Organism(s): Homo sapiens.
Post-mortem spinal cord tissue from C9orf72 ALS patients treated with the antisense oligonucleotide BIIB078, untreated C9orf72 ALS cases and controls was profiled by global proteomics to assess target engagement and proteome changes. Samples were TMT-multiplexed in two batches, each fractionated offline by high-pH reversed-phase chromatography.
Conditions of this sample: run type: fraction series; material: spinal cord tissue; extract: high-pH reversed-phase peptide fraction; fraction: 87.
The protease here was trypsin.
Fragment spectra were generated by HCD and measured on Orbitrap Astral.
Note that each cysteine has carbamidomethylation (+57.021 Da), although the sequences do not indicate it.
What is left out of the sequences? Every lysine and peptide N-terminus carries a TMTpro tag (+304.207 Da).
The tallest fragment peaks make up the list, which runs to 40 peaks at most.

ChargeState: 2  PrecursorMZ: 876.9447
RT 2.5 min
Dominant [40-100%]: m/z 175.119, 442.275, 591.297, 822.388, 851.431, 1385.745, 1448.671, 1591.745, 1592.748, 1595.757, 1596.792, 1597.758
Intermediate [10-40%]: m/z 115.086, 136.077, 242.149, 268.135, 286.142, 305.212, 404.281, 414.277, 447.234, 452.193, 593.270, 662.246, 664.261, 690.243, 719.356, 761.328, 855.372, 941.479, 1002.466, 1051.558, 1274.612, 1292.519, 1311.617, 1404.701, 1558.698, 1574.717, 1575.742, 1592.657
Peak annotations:
| m/z | ion |
|---|---|
| 136.08 | Imm-Y |
| 175.12 | y1 |
| 286.14 | internal-PST |
| 305.21 | intact tag |
| 414.28 | a1 |
| 442.28 | b1 |
| 591.30 | y5 |
| 719.36 | y6 |
| 822.39 | b4 |
| 1311.62 | y11 |
Match: HCGYVLQPSTMR
Chance of being right: 0.90
Modifications: only the fixed ones
Molecular formula: C69[13C]7H122N20[15N]2O21S2
Calculated mass: 1751.8772 Da
Precursor mass error: -1.3 ppm
Intensity explained: 24%
From protein: 1-phosphatidylinositol 4,5-bisphosphate phosphodiesterase gamma-1 (PLCG1, P19174)